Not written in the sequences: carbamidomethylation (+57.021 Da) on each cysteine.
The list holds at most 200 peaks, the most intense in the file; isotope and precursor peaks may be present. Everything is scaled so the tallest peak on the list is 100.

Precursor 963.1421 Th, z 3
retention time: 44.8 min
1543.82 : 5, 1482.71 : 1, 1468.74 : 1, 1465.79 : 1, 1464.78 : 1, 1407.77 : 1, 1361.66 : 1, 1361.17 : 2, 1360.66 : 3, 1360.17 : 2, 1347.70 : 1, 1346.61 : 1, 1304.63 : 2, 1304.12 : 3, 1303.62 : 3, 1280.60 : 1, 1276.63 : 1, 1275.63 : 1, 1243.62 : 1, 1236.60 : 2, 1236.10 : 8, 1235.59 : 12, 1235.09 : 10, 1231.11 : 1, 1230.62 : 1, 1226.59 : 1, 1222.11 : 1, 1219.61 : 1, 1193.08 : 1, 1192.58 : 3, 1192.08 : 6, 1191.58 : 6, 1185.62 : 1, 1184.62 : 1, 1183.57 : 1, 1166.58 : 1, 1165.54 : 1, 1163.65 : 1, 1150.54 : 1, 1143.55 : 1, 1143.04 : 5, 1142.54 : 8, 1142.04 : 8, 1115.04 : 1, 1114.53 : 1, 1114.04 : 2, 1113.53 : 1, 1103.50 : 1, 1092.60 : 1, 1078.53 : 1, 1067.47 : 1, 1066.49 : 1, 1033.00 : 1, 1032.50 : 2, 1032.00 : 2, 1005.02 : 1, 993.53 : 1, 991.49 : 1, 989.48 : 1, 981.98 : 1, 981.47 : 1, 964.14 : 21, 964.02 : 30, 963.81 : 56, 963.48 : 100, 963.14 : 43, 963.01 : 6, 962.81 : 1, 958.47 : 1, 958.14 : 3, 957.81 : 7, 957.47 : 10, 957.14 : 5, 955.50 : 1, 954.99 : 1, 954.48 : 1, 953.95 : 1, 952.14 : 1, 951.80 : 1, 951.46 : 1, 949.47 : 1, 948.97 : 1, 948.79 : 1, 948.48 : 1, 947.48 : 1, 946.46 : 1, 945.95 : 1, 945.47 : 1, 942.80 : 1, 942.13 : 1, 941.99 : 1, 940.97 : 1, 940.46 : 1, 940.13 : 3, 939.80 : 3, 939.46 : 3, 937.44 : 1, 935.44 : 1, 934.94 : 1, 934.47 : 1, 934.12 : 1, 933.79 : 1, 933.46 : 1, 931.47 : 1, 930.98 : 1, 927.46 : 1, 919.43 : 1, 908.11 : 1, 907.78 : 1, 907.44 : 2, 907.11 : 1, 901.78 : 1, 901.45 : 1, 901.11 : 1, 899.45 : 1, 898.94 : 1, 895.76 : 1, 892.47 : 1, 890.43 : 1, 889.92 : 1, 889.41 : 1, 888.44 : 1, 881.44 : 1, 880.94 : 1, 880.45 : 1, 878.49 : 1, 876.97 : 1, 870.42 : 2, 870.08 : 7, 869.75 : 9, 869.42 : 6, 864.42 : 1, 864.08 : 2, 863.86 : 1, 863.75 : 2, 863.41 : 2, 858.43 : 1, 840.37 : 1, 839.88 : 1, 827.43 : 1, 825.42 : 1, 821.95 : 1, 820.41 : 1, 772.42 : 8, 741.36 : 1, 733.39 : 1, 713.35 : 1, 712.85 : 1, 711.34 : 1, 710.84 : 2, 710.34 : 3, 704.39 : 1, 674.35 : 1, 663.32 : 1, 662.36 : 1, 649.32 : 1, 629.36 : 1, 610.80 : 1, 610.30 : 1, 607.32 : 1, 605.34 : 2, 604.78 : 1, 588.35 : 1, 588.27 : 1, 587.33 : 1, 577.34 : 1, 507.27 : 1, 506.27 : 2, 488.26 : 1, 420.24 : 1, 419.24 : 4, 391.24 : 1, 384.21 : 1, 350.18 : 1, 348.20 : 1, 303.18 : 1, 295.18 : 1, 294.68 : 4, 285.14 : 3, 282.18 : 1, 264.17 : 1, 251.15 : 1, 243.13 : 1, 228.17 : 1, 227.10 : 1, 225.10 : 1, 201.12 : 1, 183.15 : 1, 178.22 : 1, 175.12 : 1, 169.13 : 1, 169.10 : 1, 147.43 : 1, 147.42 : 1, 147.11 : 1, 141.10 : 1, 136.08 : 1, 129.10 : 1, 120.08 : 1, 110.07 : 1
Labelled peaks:
* 175.12 = y1 +R
* 588.35 = y5
* 294.68 = y5++
* 1219.61 = y10
* 610.30 = y10++
* 710.34 = y12++ +AE
* 839.88 = y15++ +GSD
* 889.41 = y16++ +V
* 945.95 = y17++ +L
* 981.47 = y18++ +A
* 1032.00 = y19++ +T
* 1113.53 = y20++ +Y
* 1142.04 = y21++ +G
* 1191.58 = y22++ +V
* 1235.09 = y23++ +S
* 1303.62 = y24++ +H
* 1360.17 = y25++ +L
* 907.11 = y25+++
* 939.46 = y26+++ +P
* 169.10 = b2 +AP
* 282.18 = b3 +L
* 419.24 = b4 +H
* 506.27 = b5 +S
* 605.34 = b6 +V
* 303.18 = b6++
* 662.36 = b7 +G
* 825.42 = b8 +Y
* 1468.74 = b15
* 1150.54 = b22++
* 937.44 = y17-NH3++
* 264.17 = b3-H2O
* 201.12 = b4-H2O++
* 488.26 = b5-H2O
* 587.33 = b6-H2O
* 869.42 = b18-H2O++
* 1226.59 = b24-H2O++
* 141.10 = a2
* 391.24 = a4
* 577.34 = a6
* 957.14 = parent-H2O+++
* 963.14 = parent+++
* 225.10 = int. HS
* 251.15 = int. LH
* 348.20 = int. PLH
* 110.07 = imm(H)
* 136.08 = imm(Y)
* 295.18 = y5++ iso1
* 420.24 = b4 iso1
* 507.27 = b5 iso1
* 610.80 = y10++ iso1
* 710.84 = y12++ iso1
* 711.34 = y12++ iso2
* 889.92 = y16++ iso1
* 907.44 = y25+++ iso1
* 907.78 = y25+++ iso2
* 908.11 = y25+++ iso3
* 939.80 = y26+++ iso1
* 940.13 = y26+++ iso2
* 940.46 = y26+++ iso3
* 957.47 = parent-H2O+++ iso1
* 957.81 = parent-H2O+++ iso2
* 958.14 = parent-H2O+++ iso3
* 963.48 = parent+++ iso1
* 963.81 = parent+++ iso2
* 964.14 = parent+++ iso3
* 981.98 = y18++ iso1
* 1032.50 = y19++ iso1
* 1033.00 = y19++ iso2
* 1114.04 = y20++ iso1
* 1114.53 = y20++ iso2
* 1142.54 = y21++ iso1
* 1143.04 = y21++ iso2
* 1143.55 = y21++ iso3
* 1192.08 = y22++ iso1
* 1192.58 = y22++ iso2
* 1193.08 = y22++ iso3
* 1235.59 = y23++ iso1
* 1236.10 = y23++ iso2
* 1236.60 = y23++ iso3
* 1304.12 = y24++ iso1
* 1304.63 = y24++ iso2
* 1360.66 = y25++ iso1
* 1361.17 = y25++ iso2
* 1361.66 = y25++ iso3
Proposed peptide: APLHSVGYTALVGSDAESWGWDLGRSR, 99%
PTMs: none
Error: -0.2 ppm
Backbone bonds with an ion: 16 of 26
Order taken from the database: G13-D15, A16-E17, S18-D22, L23-S26

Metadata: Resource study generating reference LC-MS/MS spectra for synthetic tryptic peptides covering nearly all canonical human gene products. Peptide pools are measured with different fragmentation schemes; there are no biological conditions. Recorded for this sample: run type: standard. Note that fragmentation was by HCD. The sample consists of synthetic peptides.